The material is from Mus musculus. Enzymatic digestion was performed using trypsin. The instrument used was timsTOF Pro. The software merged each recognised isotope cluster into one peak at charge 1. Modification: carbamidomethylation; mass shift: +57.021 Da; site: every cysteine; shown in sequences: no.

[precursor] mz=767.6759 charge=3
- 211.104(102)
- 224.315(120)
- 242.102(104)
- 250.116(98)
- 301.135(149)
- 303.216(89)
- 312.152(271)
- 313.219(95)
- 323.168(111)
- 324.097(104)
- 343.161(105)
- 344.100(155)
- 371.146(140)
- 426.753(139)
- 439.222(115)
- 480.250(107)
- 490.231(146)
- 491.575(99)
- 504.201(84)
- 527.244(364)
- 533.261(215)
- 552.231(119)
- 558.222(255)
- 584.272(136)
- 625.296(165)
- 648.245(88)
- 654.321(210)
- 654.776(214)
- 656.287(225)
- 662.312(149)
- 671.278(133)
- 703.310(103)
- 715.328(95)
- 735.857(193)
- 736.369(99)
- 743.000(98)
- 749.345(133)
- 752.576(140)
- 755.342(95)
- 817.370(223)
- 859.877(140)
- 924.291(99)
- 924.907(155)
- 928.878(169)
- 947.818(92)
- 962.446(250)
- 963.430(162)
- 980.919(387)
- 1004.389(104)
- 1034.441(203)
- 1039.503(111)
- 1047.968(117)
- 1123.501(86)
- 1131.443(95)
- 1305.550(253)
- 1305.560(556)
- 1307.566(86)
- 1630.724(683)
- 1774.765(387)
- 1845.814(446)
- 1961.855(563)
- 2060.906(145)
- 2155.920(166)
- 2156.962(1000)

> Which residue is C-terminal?
Arginine, written R.

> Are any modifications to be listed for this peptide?
Negative.

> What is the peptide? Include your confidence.
GSPVDAGSPEVPMDYHEDDKR - 0.99

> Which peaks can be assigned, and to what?
y2 303.216
y4 533.261
y5 662.312
y7 962.446
y10 1305.550
y13 1630.724
y15 1774.765
y16 1845.814
y17^2 980.919
y19 2156.962
b6 527.244
b7 584.272
b4-H2O 323.168
internal VDAG 343.161

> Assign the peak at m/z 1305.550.
m/z 1305.550 is labelled y10, which refers to the last 10 residues (PMDYHEDDKR), charge 1+.

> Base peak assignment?
m/z 2156.962 corresponds to y19, i.e. the last 19 residues (PVDAGSPEVPMDYHEDDKR), charge 1+.

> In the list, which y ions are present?
y2, y4, y5, y7, y10, y13, y15, y16, y17 and y19.

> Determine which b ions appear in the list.
b6 and b7.